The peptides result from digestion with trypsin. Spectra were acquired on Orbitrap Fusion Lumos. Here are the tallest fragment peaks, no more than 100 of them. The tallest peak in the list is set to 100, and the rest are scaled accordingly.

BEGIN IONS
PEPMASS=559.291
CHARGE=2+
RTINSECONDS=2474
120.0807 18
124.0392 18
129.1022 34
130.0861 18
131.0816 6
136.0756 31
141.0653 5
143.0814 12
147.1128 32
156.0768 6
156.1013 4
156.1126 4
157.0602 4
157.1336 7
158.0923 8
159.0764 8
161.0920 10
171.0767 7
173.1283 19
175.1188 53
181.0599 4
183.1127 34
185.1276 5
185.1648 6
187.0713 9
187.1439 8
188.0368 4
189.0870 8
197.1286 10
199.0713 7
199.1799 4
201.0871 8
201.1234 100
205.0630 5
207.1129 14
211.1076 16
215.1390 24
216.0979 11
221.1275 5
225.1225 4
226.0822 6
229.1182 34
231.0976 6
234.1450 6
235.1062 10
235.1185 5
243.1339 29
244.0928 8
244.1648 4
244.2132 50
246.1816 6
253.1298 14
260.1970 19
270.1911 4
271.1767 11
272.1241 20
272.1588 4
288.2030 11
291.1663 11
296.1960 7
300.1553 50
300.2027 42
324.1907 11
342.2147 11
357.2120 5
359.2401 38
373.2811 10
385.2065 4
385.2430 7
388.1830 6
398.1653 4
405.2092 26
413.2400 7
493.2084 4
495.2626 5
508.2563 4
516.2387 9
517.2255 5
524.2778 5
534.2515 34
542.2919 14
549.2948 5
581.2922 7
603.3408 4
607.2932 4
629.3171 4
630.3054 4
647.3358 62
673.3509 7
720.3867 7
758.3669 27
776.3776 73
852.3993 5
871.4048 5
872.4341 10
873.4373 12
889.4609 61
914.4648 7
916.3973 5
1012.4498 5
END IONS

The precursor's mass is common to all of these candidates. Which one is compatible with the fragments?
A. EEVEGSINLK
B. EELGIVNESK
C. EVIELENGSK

EVIELENGSK (C). Matched b and y ions stand at 2 for A, 3 for B and 9 for C.

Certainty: high
Peak assignments:
129.1022	y1-18
130.0861	y1-17
147.1128	y1
201.1234	a2
211.1076	b2-18
229.1182	b2
234.1450	y2
291.1663	y3
324.1907	b3-18
388.1830	y4-17
405.2092	y4
516.2387	y5-18
517.2255	y5-17
534.2515	y5
630.3054	y6-17
647.3358	y6
758.3669	y7-18
776.3776	y7
872.4341	y8-17
889.4609	y8